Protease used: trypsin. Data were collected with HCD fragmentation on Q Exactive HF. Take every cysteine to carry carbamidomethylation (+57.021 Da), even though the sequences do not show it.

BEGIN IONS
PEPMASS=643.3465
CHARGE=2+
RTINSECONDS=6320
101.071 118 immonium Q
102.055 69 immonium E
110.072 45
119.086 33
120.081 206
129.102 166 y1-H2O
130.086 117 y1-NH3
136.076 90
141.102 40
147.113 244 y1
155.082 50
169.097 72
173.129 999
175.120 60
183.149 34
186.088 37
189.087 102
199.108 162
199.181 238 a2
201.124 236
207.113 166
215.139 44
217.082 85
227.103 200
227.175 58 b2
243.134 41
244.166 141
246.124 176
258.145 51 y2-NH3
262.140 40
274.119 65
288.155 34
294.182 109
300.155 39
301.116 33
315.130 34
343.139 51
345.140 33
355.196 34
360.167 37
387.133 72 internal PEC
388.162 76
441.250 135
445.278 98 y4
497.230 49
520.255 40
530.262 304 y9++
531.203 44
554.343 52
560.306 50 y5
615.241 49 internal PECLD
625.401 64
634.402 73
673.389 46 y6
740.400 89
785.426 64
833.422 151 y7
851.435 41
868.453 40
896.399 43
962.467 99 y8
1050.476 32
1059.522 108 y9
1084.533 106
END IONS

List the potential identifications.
{"LLPECLDGLQK": "99%"}